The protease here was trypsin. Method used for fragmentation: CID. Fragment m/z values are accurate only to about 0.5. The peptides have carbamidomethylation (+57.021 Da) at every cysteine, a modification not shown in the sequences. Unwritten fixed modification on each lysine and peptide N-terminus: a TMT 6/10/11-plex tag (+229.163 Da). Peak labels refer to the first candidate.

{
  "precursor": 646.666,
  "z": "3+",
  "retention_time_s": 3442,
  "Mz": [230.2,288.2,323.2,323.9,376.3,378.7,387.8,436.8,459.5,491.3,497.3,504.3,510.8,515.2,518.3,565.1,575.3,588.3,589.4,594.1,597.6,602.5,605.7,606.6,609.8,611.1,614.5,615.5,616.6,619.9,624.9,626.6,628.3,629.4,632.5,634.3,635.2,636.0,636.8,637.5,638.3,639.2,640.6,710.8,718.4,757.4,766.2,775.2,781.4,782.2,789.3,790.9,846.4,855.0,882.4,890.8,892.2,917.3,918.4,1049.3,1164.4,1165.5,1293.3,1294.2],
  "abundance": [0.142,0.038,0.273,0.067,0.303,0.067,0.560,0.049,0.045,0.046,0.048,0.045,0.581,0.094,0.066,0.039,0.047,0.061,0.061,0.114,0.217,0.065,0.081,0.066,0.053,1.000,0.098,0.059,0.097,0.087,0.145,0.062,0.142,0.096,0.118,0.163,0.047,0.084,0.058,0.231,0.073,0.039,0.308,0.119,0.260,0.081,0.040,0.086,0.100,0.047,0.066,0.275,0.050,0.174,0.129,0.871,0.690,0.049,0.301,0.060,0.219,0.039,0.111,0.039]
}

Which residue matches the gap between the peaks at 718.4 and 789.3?
The peaks are 70.9 apart, matching alanine (A) with residue mass 71.0.

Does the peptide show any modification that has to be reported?
Modifications to report: none.

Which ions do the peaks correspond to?
376.3 y1
323.2 y3++
387.8 y4++
510.8 y6++
575.3 y7++
611.1 y8++
710.8 y10++
775.2 y11++
518.3 b2
718.4 b4
789.3 b5
918.4 b6
1049.3 b7
1164.4 b8
1293.3 b9
515.2 y2-NH3
628.3 y3-NH3
757.4 y4-NH3
640.6 parent-H2O+++
1165.5 b8 isotope
1294.2 b9 isotope

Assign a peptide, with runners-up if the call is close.
CQAEAEMDEIRK [0.99]

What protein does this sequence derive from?
FK506-binding protein 15 (Fkbp15, Q6P9Q6), residues 753 to 764.

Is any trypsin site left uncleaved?
Missed after R11; count 1.

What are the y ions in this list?
y1, y3, y4, y6, y7, y8, y10 and y11.